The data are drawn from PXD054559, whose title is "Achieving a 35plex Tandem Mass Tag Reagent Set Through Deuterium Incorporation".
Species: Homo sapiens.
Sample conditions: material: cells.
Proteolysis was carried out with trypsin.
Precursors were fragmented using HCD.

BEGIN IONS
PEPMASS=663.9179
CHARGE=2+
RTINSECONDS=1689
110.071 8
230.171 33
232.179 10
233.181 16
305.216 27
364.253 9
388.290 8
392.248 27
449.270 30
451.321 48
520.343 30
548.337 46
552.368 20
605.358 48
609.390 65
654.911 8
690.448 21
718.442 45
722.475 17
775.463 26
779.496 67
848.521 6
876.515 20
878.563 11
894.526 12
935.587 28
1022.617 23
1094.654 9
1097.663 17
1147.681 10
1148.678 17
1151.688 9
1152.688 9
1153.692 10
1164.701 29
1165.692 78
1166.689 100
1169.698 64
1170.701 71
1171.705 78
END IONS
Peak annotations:
- 305.216: cleaved tag
- 364.253: a1
- 392.248: b1
- 449.270: b2
- 451.321: y1
- 520.343: a3
- 548.337: b3
- 552.368: y2
- 605.358: b4
- 609.390: y3
- 654.911: prec-H2O++
- 690.448: a5
- 718.442: b5
- 722.475: y4
- 775.463: b6
- 779.496: y5
- 848.521: a7
- 876.515: b7
- 878.563: y6
- 935.587: y7
Rank 1: (tmtpro)-SGVGLGTK(tmtpro) (high)
PTMs: a TMTpro tag on the N-terminus and a TMTpro tag on K8
Molecular formula: C46[13C]14H105N11[15N]4O17
Calculated mass: 1325.8164 Da
Precursor mass error: +3.7 ppm
Backbone bonds with an ion: 7 of 7
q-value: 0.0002
Organism: Homo sapiens
Neutral mass: 1325.821 Da
Residues the ladder does not order: none